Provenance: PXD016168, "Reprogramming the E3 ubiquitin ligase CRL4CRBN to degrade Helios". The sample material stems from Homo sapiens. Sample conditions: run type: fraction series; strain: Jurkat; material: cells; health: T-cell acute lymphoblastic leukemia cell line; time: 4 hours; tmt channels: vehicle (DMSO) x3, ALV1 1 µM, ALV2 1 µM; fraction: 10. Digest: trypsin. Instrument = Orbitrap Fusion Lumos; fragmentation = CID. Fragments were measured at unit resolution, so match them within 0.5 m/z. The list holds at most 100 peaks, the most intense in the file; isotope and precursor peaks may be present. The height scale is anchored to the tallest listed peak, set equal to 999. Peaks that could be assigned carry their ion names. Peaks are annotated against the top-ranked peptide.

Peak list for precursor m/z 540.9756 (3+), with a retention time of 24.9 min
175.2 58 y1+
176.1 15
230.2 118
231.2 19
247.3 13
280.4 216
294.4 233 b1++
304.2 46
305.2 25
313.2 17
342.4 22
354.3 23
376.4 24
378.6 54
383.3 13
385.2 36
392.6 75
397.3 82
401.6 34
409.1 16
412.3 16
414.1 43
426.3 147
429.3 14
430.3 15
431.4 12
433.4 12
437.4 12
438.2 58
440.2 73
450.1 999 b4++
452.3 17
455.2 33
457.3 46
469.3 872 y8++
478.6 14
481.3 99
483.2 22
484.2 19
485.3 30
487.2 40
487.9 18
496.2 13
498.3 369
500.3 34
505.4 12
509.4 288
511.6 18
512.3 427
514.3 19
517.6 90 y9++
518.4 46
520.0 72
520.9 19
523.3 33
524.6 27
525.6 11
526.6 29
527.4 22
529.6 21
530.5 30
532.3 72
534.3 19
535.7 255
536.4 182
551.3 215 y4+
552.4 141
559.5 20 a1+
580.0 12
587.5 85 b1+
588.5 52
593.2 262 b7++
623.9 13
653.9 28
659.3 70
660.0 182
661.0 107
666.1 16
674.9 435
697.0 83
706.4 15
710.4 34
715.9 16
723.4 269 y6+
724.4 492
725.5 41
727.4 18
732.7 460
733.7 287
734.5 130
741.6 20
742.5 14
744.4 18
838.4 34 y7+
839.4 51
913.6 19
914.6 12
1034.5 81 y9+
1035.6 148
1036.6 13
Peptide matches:
#1 [+229.1629]-K[+229.1629]PVDGDNYVR 99%
Molecular formula: C66[13C]8H119N17[15N]2O21 | Calculated monoisotopic mass: 1619.9037 Da | Precursor error: +0.8 ppm | Share of listed intensity explained: 33% | Cleavages seen: 7 of 9 | Species: Homo sapiens | Measured neutral mass: 1619.905 Da